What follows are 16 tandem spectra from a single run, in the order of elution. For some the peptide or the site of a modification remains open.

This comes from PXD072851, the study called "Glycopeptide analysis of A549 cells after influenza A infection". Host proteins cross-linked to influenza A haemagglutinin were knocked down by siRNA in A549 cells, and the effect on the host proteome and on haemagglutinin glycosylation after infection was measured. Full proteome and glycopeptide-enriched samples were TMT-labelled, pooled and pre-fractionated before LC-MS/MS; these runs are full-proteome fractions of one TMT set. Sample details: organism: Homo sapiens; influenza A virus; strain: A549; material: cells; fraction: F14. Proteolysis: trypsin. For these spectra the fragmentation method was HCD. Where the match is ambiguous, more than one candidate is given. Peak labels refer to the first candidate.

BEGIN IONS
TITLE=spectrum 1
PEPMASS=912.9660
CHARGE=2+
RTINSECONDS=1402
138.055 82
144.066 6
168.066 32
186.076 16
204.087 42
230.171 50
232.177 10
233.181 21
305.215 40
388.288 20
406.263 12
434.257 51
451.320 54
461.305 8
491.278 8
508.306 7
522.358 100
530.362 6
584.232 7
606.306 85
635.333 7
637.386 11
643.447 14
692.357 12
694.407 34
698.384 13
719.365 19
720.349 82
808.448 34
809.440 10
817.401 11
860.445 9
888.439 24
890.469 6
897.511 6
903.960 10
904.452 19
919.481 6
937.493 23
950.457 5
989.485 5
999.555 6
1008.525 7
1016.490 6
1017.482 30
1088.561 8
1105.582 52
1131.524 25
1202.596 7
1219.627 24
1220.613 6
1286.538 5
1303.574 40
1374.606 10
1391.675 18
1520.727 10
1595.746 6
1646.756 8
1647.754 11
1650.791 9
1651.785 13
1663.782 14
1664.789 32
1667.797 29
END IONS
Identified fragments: y1 451.320, y2 522.358, y3 637.386, y4 694.407, y5 808.448, y6 937.493, y7 1008.525, y8 1105.582, y9 1219.627, y11 1391.675, b1 434.257, b2 491.278, b3 606.306, b4 720.349, b5 817.401, b6 888.439, b7 1017.482, b8 1131.524, b10 1303.574, b11 1374.606, y6-H2O 919.481, y8-NH3 1088.561, y9-NH3 1202.596, b10-NH3 1286.538, a1 406.263, a4 692.357, a6 860.445, a7 989.485, prec-H2O²⁺ 903.960, prec-NH3²⁺ 904.452, int(PAENGD) 584.232, tag ion 305.215
Sequence: (tmtpro)-EGN(deam)NPAENGDAK(tmtpro), almost certain
Elemental formula: C63[13C]14H123N17[15N]4O29 | Mass error: +1.5 ppm | Stretches of unproven order: none

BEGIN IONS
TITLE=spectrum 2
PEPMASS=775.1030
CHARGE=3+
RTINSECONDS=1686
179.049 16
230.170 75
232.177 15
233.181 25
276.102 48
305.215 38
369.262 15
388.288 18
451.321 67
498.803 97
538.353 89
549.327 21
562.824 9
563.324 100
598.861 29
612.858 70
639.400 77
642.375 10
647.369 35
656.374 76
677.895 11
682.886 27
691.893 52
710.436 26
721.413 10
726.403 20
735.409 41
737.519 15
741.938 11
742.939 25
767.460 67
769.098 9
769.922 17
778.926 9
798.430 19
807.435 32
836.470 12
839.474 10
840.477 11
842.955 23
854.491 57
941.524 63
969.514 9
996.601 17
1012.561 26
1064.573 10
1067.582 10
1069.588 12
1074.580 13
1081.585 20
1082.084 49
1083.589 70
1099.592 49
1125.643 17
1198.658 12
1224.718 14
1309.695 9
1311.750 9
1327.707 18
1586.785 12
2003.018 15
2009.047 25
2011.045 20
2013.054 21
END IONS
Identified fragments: nothing assigned
Sequence: none found

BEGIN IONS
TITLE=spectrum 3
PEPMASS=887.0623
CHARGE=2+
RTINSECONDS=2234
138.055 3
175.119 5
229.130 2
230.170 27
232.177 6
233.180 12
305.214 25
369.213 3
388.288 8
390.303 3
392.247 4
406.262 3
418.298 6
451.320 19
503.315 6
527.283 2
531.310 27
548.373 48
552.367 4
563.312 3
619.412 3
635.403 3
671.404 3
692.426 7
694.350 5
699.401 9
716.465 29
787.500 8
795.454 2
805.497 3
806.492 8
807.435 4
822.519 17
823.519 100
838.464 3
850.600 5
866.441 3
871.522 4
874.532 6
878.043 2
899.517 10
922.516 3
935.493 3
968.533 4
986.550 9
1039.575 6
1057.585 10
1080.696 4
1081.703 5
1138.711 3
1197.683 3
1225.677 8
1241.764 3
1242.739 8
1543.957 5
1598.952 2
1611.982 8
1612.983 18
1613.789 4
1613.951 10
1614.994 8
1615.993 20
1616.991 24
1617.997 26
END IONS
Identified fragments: y1 451.320, y3 635.403, y4 692.426, y6 922.516, b1 418.298, b2 850.600, b4 1080.696, a1 390.303, prec-NH3²⁺ 878.043, tag ion 305.214, b4 M+1 1081.703
Sequence: (tmtpro)-LK(tmtpro)TEGPSK(tmtpro) at M+1, about even

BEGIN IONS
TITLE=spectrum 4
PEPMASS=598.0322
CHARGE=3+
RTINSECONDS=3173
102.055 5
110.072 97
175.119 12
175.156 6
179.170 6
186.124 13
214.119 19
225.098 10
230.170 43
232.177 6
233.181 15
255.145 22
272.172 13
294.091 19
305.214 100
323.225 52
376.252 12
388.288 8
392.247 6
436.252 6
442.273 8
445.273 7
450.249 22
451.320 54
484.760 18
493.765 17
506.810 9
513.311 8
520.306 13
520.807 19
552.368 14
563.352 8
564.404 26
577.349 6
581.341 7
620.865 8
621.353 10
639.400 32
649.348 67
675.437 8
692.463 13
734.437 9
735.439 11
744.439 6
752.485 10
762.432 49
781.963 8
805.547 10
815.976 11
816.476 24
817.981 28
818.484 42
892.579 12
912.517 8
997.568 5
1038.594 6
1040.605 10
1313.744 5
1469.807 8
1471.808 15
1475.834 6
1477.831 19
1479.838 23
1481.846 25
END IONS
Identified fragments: y1 451.320, y2 564.404, y3 692.463, y4 805.547, y5 892.579, b1 392.247, b2 520.306, b3 649.348, b4 762.432, b5²⁺ 450.249, b6²⁺ 493.765, y3-NH3 675.437, y6-NH3²⁺ 506.810, y7-NH3²⁺ 563.352, b6-H2O²⁺ 484.760, a3 621.353, a4 734.437, E immonium 102.055, H immonium 110.072, tag ion 305.214, a4 M+1 735.439
Sequence: (tmtpro)-SQEIHSLQLK(tmtpro) at M+1, highly likely
Elemental formula: C67[13C]14H137N17[15N]4O23 | Stretches of unproven order: none

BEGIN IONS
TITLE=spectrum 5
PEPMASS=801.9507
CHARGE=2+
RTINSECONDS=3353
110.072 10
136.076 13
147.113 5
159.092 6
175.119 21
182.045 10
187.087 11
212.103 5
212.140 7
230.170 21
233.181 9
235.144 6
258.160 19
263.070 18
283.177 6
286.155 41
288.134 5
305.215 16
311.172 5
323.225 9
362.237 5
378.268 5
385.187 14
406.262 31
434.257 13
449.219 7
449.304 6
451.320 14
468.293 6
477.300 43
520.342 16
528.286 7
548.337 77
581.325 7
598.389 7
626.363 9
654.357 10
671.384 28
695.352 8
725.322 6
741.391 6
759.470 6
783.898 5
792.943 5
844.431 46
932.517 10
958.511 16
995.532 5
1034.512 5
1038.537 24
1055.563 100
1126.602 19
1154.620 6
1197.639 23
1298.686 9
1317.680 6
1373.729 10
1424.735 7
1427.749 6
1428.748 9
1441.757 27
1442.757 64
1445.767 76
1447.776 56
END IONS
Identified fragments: y1 175.119, y7 671.384, y9 958.511, y10 1055.563, y10²⁺ 528.286, y11 1126.602, y12 1197.639, b1 406.262, b2 477.300, b3 548.337, b6 932.517, y7-NH3 654.357, y8-NH3 844.431, y10-NH3 1038.537, a1 378.268, a2 449.304, a3 520.342, prec-H2O²⁺ 792.943, int(PGG) 212.103, int(PW(kyn)) 288.134, int(PGGV) 311.172, int(PPW(kyn)) 385.187, W immonium 159.092, tag ion 305.215
Sequence: (tmtpro)-TAAPPW(kyn)PGGVSVR, highly likely
Elemental formula: C66[13C]7H116N18[15N]2O20 | Mass error: +1.1 ppm | Stretches of unproven order: P5-W6, P7-V12

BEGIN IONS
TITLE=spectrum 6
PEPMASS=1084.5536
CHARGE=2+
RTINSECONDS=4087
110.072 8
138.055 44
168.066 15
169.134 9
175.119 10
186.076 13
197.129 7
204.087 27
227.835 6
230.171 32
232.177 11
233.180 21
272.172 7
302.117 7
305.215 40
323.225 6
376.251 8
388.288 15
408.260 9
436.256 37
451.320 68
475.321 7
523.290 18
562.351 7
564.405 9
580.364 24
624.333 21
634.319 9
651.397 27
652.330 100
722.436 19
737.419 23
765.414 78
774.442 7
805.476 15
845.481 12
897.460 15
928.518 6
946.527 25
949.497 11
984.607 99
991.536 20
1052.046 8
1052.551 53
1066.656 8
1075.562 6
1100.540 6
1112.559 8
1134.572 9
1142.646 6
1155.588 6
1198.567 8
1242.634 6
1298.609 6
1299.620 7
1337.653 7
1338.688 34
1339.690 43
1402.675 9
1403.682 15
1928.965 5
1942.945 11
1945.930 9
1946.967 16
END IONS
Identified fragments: y1 451.320, y2 580.364, y3 651.397, y4 722.436, y10 1402.675, b1 436.256, b2 523.290, b3 652.330, b4 765.414, b6 949.497, b7 1112.559, y2-H2O 562.351, y5-CH4SO 805.476, y7-CH4SO 991.536, y10-CH4SO 1338.688, b3-H2O 634.319, a1 408.260, a3 624.333, a4 737.419, prec-CH4SO²⁺ 1052.046, tag ion 305.215, prec-CH4SO²⁺ M+1 1052.551, y10-CH4SO M+1 1339.690, y10 M+1 1403.682
Sequence: (tmtpro)-MSELPSYGEM(ox)AAEK(tmtpro) at M+1, almost certain
Elemental formula: C81[13C]14H153N17[15N]4O31S2 | Stretches of unproven order: P5-S6, G8-M10

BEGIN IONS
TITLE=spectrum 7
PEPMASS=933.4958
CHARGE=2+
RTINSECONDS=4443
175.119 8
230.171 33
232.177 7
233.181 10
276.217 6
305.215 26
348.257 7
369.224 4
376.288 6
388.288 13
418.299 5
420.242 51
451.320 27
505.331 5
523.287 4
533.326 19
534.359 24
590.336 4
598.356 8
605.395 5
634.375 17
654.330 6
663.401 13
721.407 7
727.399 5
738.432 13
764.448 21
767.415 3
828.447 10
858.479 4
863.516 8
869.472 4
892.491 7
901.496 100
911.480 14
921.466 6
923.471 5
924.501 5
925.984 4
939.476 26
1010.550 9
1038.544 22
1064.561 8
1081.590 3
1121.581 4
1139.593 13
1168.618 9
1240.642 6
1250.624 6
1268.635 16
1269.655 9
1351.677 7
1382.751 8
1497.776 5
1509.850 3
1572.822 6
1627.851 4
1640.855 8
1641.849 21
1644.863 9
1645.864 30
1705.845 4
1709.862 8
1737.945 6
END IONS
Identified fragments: y1 451.320, y2 598.356, y3 727.399, y4 828.447, b1 420.242, b2 533.326, b3 634.375, b4 721.407, b5 939.476, b6 1038.544, b7 1139.593, b8 1268.635, y2-CH4SO 534.359, y3-CH4SO 663.401, y4-CH4SO 764.448, y5-CH4SO 863.516, y6-CH4SO 1081.590, y7-CH4SO 1168.618, y9-CH4SO 1382.751, b5-H2O 921.466, b7-H2O 1121.581, b8-H2O 1250.624, b9-CH4SO 1351.677, a2 505.331, a5 911.480, a6 1010.550, a8 1240.642, prec-CH4SO²⁺ 901.496, tag ion 305.215
Sequence: (tmtpro)-DLTSW(diox)VTEM(ox)K(tmtpro), highly likely
Elemental formula: C69[13C]14H134N14[15N]4O27S | Mass error: +1.8 ppm | Stretches of unproven order: none

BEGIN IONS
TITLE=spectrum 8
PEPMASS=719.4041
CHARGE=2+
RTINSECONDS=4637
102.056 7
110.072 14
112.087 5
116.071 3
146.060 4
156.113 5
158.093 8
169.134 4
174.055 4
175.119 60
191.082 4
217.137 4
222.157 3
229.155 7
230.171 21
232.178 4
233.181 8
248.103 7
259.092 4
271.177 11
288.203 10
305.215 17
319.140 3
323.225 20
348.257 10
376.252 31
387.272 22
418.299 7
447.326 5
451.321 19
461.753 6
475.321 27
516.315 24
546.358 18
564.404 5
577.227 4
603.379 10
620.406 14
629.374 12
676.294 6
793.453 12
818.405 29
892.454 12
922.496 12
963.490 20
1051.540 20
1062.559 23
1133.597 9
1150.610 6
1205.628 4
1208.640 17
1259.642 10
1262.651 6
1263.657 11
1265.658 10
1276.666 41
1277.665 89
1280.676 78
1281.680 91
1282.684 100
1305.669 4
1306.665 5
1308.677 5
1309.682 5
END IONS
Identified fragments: y1 175.119, y2 288.203, y3 387.272, y4 516.315, y7 892.454, y8 963.490, y9 1062.559, b1 376.252, b2 475.321, b3 546.358, b4 603.379, b5 793.453, b6 922.496, b7 1051.540, b8 1150.610, y1-NH3 158.093, y2-NH3 271.177, y6-NH3 818.405, a1 348.257, a2 447.326, int(AGW(kyn)) 319.140, E immonium 102.056, R-NH3 immonium 112.087, tag ion 305.215
Sequence: (tmtpro)-AVAGW(kyn)EEVLR, highly likely
Elemental formula: C58[13C]7H105N15[15N]2O19 | Mass error: -0.8 ppm | Stretches of unproven order: none

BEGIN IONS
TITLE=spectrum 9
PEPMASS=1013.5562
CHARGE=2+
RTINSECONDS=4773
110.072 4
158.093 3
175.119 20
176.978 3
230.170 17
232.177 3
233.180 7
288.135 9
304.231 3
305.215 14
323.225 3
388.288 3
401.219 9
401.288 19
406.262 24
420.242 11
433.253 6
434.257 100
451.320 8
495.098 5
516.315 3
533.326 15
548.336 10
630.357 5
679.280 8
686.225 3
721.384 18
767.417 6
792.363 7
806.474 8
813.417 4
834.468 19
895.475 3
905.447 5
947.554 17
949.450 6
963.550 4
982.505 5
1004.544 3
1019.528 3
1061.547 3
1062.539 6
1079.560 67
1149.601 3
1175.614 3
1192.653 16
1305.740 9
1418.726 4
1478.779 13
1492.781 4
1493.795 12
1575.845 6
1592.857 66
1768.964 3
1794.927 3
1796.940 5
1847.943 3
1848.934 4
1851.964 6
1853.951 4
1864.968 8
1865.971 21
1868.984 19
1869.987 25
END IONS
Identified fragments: y1 175.119, y3 401.288, y4 516.315, y5 630.357, y6 767.417, y7 895.475, y8 982.505, y9 1079.560, y10 1192.653, y11 1305.740, y13 1592.857, b1 434.257, b3 721.384, b4 834.468, b5 947.554, b11²⁺ 813.417, y1-NH3 158.093, y9-H2O 1061.547, y9-NH3 1062.539, y10-NH3 1175.614, y12-NH3 1478.779, b10-H2O 1492.781, a1 406.262, a4 806.474, prec-H2O²⁺ 1004.544, int(PW(kyn)) 288.135, int(PW(kyn)L) 401.219, int(PSQHND) 679.280, H immonium 110.072, tag ion 305.215
Sequence: (tmtpro)-EPW(kyn)LLPSQHNDIIR, highly likely
Elemental formula: C85[13C]7H145N23[15N]2O26 | Mass error: +0.5 ppm | Stretches of unproven order: P2-W3

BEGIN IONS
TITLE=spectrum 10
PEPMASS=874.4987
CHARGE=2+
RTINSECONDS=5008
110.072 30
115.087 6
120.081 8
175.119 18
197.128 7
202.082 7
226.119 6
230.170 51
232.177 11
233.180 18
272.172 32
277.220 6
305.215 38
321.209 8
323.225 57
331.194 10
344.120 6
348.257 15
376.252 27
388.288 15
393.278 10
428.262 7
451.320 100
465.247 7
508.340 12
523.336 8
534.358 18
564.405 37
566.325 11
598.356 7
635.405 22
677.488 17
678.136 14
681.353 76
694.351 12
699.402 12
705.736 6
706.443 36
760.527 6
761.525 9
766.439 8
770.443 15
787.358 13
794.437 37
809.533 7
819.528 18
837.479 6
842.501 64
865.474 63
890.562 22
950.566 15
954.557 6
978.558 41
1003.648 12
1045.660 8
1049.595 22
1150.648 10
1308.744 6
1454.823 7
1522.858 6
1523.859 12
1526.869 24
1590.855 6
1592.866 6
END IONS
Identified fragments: y1 451.320, y2 598.356, y3 699.402, y4 770.443, y6 954.557, b1 376.252, b2 566.325, b3 681.353, b4 794.437, b5 865.474, b6 978.558, b7 1049.595, b8 1150.648, y2-CH4SO 534.358, y3-CH4SO 635.405, y4-CH4SO 706.443, y5-CH4SO 819.528, y6-CH4SO 890.562, y7-CH4SO 1003.648, y9-CH4SO 1308.744, a1 348.257, a4 766.439, a5 837.479, a6 950.566, prec-CH4SO²⁺ 842.501, tag ion 305.215
Sequence: (tmtpro)-AW(kyn)DIAIATM(ox)K(tmtpro), highly likely
Elemental formula: C66[13C]14H132N14[15N]4O22S | Mass error: -0.4 ppm | Stretches of unproven order: none

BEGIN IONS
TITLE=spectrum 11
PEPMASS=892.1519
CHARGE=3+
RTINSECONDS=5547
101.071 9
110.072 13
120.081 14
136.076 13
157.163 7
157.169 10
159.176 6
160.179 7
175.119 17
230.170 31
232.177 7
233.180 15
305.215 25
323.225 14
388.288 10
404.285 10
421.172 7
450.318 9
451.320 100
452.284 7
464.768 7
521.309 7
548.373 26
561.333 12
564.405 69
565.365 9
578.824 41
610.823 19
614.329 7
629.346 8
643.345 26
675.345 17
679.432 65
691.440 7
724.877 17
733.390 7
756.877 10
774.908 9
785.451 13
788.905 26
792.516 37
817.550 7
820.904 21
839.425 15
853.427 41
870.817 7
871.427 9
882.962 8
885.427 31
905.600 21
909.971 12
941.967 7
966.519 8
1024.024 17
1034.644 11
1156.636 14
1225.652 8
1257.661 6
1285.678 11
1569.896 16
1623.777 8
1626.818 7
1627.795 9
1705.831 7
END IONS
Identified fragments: y1 451.320, y2 564.405, y3 679.432, y4 792.516, y5 905.600, y6 1034.644, b7²⁺ 610.823, b8²⁺ 675.345, b9²⁺ 756.877, b10²⁺ 820.904, b11²⁺ 885.427, b12²⁺ 941.967, b7-CH4SO 1156.636, b8-CH4SO 1285.678, b10-NH3 1623.777, prec-CH4SO³⁺ 870.817, int(EYQ) 421.172, Q immonium 101.071, Y immonium 136.076, tag ion 305.215
Sequence: (tmtpro)-RM(ox)QQQLDEYQELLDIK(tmtpro), almost certain
Elemental formula: C104[13C]14H194N26[15N]4O37S | Mass error: +1.7 ppm | Peptide ends: one end was not made by the enzyme | Stretches of unproven order: R1-D7

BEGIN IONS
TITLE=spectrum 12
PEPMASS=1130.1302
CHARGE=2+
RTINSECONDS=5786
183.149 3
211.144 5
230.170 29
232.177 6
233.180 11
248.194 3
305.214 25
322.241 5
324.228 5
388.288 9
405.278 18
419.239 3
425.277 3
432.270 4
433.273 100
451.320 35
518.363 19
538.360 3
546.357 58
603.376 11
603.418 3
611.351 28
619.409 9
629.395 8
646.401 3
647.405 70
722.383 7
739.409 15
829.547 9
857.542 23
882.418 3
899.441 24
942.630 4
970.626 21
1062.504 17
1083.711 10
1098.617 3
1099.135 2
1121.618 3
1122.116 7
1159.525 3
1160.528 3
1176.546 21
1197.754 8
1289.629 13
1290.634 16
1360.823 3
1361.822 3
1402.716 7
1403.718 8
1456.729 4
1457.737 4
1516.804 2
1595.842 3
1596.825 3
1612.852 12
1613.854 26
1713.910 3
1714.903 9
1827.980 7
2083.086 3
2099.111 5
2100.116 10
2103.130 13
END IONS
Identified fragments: y1 451.320, y2 611.351, y3 739.409, y4 899.441, y5 1062.504, y6 1176.546, y7 1289.629, y8 1402.716, y10 1612.852, y11 1713.910, b1 433.273, b2 546.357, b3 647.405, b5 857.542, b6 970.626, b7 1083.711, b8 1197.754, b9 1360.823, y3-NH3 722.383, y4-NH3 882.418, y6-NH3 1159.525, b3-H2O 629.395, a1 405.278, a2 518.363, a3 619.409, a5 829.547, a6 942.630, prec-NH3²⁺ 1121.618, int(PL-CO) 183.149, int(PL) 211.144, int(PLL) 324.228, int(ITPL) 425.277, tag ion 305.214, y6-NH3 M+1 1160.528, y7 M+1 1290.634, b9 M+1 1361.822, y8 M+1 1403.718
Sequence: (tmtpro)-QITPLLLNYC(cam)QC(cam)K(tmtpro), almost certain
Elemental formula: C88[13C]14H169N21[15N]4O27S2 | Mass error: +2.0 ppm | Peptide ends: one end was not made by the enzyme | Stretches of unproven order: P4-L5

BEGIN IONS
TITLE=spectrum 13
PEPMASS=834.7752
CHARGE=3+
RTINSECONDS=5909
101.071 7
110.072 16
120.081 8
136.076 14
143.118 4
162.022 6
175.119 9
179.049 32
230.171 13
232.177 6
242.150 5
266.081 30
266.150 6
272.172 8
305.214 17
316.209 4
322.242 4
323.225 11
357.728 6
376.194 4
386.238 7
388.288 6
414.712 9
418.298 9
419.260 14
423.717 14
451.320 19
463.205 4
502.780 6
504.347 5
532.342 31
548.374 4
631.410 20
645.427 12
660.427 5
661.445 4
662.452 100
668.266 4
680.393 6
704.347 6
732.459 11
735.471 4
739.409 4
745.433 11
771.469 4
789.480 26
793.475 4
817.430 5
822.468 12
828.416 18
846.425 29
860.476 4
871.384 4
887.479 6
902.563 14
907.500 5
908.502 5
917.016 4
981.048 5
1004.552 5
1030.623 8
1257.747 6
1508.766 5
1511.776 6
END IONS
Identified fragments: y1 179.049, y2 266.081, b1 419.260, b2 532.342, b3 631.410, b4 732.459, b5 789.480, b6 902.563, b7 1030.623, b9 1257.747, b13²⁺ 860.476, b14²⁺ 917.016, b15²⁺ 981.048, b5-H2O 771.469, b14-NH3²⁺ 908.502, a2 504.347, int(PNNH) 463.205, int(PNNHLQ) 704.347, Q immonium 101.071, H immonium 110.072, Y immonium 136.076, tag ion 305.214
Sequence: (tmtpro)-NLVTGIQLNPNNHLQLYSC(cam), almost certain
Elemental formula: C103[13C]7H177N29[15N]2O33S | Mass error: +0.7 ppm | Peptide ends: one end was not made by the enzyme | Stretches of unproven order: L8-N9, P10-H13, L16-Y17

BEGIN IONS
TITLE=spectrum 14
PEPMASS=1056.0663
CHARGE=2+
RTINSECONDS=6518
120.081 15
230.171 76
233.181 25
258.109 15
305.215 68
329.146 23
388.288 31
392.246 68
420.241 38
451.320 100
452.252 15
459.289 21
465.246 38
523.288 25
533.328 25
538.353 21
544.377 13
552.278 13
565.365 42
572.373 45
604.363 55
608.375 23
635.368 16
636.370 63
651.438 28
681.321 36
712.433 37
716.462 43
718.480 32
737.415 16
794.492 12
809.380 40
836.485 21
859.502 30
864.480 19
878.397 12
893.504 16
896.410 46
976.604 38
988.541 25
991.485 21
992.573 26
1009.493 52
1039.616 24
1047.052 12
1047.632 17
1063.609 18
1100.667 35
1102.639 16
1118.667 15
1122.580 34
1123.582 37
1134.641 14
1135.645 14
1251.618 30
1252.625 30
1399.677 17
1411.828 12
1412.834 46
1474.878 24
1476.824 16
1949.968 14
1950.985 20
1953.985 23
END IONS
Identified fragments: y1 451.320, y2 565.365, y3 712.433, y4 859.502, y5 988.541, b1 465.246, b2 552.278, b3 681.321, b4 809.380, b5 896.410, b6 1009.493, b7 1122.580, b8 1251.618, b5-H2O 878.397, b6-H2O 991.485, prec-NH3²⁺ 1047.052, F immonium 120.081, tag ion 305.215, b7 M+1 1123.582, b8 M+1 1252.625
Sequence: (tmtpro)-C(cam)SEQSLIEFFNK(tmtpro) at M+1, almost certain
Elemental formula: C82[13C]14H150N18[15N]4O28S | Stretches of unproven order: none

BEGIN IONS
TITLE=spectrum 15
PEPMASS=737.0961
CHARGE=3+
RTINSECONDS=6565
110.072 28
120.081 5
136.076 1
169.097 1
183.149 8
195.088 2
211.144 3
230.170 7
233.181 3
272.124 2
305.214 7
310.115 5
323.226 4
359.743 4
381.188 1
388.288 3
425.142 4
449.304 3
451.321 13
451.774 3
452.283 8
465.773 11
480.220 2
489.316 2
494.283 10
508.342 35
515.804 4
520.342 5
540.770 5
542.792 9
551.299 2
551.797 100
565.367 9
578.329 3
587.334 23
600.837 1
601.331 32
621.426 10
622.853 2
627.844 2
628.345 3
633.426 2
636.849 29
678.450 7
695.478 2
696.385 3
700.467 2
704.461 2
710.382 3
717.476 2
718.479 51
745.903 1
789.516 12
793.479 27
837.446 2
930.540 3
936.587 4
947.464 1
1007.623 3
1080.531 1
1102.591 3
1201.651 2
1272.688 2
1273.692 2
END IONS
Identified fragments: y1 451.321, y2 508.342, y3 621.426, y4 718.479, y4²⁺ 359.743, y5 789.516, y6 936.587, y7 1007.623, b1 452.283, b2 565.367, b3 678.450, b4 793.479, b5 930.540, b5²⁺ 465.773, b6²⁺ 494.283, b7 1102.591, b7²⁺ 551.797, b8 1201.651, b8²⁺ 601.331, b9 1272.688, b9²⁺ 636.849, b10²⁺ 710.382, b11²⁺ 745.903, y4-H2O 700.467, b7-H2O²⁺ 542.792, b9-H2O²⁺ 627.844, int(AP) 169.097, int(PL-CO) 183.149, int(HG) 195.088, int(PL) 211.144, int(GDV) 272.124, int(DHG) 310.115, int(DHGD) 425.142, H immonium 110.072, F immonium 120.081, tag ion 305.214, b9-H2O²⁺ M+1 628.345, b9 M+1 1273.692
Sequence: (tmtpro)-FLLDHGDVAFAPLGK(tmtpro) at M+1, almost certain
Elemental formula: C92[13C]14H164N20[15N]4O26 | Stretches of unproven order: none

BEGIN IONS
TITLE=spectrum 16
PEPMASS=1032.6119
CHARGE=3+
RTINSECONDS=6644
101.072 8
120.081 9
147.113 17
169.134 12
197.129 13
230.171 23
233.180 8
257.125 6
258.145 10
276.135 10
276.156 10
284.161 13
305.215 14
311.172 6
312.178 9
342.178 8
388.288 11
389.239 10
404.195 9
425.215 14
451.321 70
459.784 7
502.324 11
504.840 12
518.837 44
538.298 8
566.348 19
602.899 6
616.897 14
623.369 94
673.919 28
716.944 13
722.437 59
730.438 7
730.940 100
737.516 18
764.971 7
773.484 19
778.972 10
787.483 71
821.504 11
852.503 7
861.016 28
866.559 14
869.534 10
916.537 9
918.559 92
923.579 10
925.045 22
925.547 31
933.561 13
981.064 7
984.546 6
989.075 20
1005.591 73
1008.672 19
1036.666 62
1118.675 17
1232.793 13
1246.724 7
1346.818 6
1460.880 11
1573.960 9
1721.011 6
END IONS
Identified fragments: y1 451.321, y2 566.348, y3 623.369, y4 722.437, y5 821.504, y6 918.559, y6²⁺ 459.784, y7 1005.591, y8 1118.675, y9 1246.724, b1 737.516, b2 866.559, b3 923.579, b4 1036.666, b4²⁺ 518.837, b6 1232.793, b6²⁺ 616.897, b7²⁺ 673.919, b8 1460.880, b8²⁺ 730.940, b9 1573.960, b9²⁺ 787.483, b10 1721.011, b10²⁺ 861.016, b11²⁺ 925.045, b12²⁺ 989.075, b9-NH3²⁺ 778.972, b10-NH3²⁺ 852.503, b11-NH3²⁺ 916.537, a4 1008.672, int(PV-CO) 169.134, int(PV) 197.129, int(QQ) 257.125, int(FQ) 276.135, int(SPV) 284.161, int(PVN) 311.172, int(NNI) 342.178, int(FQQ) 404.195, int(PVNN) 425.215, int(PVNNI) 538.298, Q immonium 101.072, F immonium 120.081, tag ion 305.215, b11²⁺ M+1 925.547
Sequence: (tmtpro)-K(tmtpro)EGLPVNNIFQQISPVVGDK(tmtpro) at M+1, almost certain
Elemental formula: C122[13C]21H235N29[15N]6O39 | Stretches of unproven order: P5-V6